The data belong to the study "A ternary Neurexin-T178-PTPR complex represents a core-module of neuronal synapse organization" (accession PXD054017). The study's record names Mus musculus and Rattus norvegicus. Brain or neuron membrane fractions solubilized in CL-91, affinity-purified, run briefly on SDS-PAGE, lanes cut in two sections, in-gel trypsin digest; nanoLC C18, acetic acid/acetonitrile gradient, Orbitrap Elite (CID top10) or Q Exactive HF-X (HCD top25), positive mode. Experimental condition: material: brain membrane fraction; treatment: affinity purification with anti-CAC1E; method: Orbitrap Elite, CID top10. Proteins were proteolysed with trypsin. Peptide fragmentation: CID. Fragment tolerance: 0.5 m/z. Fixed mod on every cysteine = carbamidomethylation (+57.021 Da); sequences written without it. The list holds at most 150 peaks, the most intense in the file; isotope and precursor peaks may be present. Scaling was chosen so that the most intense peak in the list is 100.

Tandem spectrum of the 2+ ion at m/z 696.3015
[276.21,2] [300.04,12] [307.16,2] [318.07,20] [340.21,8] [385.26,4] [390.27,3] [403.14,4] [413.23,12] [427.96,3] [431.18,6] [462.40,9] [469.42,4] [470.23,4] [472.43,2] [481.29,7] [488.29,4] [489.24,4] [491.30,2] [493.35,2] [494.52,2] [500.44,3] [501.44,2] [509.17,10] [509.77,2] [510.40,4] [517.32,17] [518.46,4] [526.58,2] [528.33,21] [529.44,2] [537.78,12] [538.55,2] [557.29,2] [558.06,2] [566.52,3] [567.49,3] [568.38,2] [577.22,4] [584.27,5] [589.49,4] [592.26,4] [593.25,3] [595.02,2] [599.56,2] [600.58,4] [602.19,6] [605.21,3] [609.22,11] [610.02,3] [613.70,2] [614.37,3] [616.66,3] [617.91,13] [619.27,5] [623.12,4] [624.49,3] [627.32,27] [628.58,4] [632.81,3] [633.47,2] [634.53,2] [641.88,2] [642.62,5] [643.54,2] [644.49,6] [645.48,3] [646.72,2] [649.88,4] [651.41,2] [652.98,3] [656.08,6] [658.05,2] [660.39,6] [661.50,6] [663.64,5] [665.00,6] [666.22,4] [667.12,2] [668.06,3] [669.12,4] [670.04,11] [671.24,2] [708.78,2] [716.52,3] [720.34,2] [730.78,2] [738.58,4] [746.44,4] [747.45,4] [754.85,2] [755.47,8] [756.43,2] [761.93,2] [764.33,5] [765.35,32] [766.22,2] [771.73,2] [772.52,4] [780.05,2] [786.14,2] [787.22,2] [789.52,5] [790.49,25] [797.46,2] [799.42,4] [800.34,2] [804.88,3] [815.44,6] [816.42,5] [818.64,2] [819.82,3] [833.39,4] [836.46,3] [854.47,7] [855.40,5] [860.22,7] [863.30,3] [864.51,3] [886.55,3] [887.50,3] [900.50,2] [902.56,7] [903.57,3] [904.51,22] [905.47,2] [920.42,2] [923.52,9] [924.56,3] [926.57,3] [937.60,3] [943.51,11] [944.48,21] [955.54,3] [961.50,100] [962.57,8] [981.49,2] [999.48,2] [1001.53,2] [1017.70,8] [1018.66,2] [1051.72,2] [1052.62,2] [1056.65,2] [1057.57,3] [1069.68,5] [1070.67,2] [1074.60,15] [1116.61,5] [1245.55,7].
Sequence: [Formyl]-ECIGNYVDHEK [good]
Chemical formula: C58H86N16O22S | Precursor error: +4.4 ppm | Matched intensity: 46% | Cleavages seen: 9 of 10 | Neutral mass: 1390.588 Da | Residues the ladder does not order: D8-H9
Annotation:
| m/z | ion |
|---|---|
| 276.21 | y2 |
| 528.33 | y4 |
| 627.32 | y5 |
| 790.49 | y6 |
| 904.51 | y7 |
| 961.50 | y8 |
| 1074.60 | y9 |
| 537.78 | y9(2+) |
| 617.91 | y10(2+) |
| 318.07 | b2 |
| 431.18 | b3 |
| 488.29 | b4 |
| 602.19 | b5 |
| 765.35 | b6 |
| 864.51 | b7 |
| 1245.55 | b10 |
| 943.51 | y8-18 |
| 944.48 | y8-17 |
| 1057.57 | y9-17 |
| 300.04 | b2-18 |
| 584.27 | b5-18 |
| 413.23 | y3 or b3-18 |
| 529.44 | y4 iso1 |
| 766.22 | b6 iso1 |
| 905.47 | y7 iso1 |
| 962.57 | y8 iso1 |